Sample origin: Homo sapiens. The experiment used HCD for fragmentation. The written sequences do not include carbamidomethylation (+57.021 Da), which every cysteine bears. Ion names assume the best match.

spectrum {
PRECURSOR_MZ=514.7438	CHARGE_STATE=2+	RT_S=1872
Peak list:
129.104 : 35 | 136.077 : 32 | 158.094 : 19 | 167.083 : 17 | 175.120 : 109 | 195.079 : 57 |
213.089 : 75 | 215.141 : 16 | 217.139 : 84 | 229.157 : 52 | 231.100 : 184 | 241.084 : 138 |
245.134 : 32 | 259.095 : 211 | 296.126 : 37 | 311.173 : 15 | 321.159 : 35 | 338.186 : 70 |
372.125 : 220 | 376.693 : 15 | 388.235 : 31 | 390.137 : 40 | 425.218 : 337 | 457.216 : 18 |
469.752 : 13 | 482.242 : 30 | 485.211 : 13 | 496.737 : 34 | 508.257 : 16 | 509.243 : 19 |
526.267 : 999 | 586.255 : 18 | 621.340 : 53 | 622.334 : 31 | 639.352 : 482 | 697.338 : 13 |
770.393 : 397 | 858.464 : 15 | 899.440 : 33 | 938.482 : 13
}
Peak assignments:
y1: 175.120
y2: 338.186
y3: 425.218
y4: 526.267
y5: 639.352
y6: 770.393
y7: 899.440
b2: 259.095
b3: 390.137
y1-NH3: 158.094
y2-NH3: 321.159
y4-H2O: 508.257
y4-NH3: 509.243
y5-H2O: 621.340
y5-H2O++: 311.173
y6-H2O++: 376.693
b2-H2O: 241.084
b3-H2O: 372.125
b4-H2O: 485.211
b5-H2O: 586.255
a2: 231.100
LT internal: 215.141
ML-CO internal: 217.139
ML internal: 245.134
imm. Y: 136.077
Suggested sequence: EEMLTSYR
Reliability: almost certain, 99%
PTMs: none | Theoretical neutral mass: 1027.4644 Da | Precursor error: +8.4 ppm | Source protein: Protein phosphatase 1B (PPM1B, O75688) | Position in protein: 412-419 | Organism: Homo sapiens